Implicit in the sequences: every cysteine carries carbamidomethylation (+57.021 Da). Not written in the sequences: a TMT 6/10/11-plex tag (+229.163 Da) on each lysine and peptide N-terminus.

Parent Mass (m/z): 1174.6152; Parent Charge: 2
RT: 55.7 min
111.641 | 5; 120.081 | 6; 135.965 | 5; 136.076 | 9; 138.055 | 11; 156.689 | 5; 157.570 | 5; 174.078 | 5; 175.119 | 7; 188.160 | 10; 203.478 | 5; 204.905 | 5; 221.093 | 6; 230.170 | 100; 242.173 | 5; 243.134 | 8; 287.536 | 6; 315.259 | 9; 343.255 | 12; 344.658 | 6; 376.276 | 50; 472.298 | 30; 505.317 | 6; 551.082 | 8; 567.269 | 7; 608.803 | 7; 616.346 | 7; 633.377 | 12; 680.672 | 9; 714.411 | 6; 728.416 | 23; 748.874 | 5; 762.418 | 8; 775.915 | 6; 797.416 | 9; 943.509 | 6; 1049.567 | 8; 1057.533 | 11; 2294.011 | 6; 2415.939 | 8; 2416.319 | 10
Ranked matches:
* LEQQVDDLESSLEQEK: almost certain, 99%
PTMs: only the fixed ones
Calculated monoisotopic mass: 2347.2160 Da
Precursor mass error: -0.1 ppm
Matched intensity: 58%
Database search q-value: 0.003
Taxon: Mus musculus
Measured neutral mass: 2347.216 Da
Residues the ladder does not order: V5-D7, L8-E9, S10-L12
Fragment matches: 230.17 is tag ion; 315.26 is a1; 343.26 is b1; 376.28 is y1; 472.30 is b2; 505.32 is y2; 616.35 is y3-NH3; 633.38 is y3; 728.42 is b4; 762.42 is y4; 1049.57 is y7; 1057.53 is b7

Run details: The sample was obtained from Mus musculus. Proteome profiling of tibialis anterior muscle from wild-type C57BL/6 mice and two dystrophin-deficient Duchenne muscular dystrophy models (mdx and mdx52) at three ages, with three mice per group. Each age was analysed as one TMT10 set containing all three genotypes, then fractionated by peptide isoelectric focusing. Recorded for this sample: strain: C57BL/6 background; material: tibialis anterior muscle; health: mixed: healthy and Duchenne muscular dystrophy models; multiplexed genotypes: wild type, mdx, mdx52 (3 mice each); fraction: IEF fraction 06. The protein sample was treated with trypsin for digestion. Data were collected with HCD fragmentation on Q Exactive.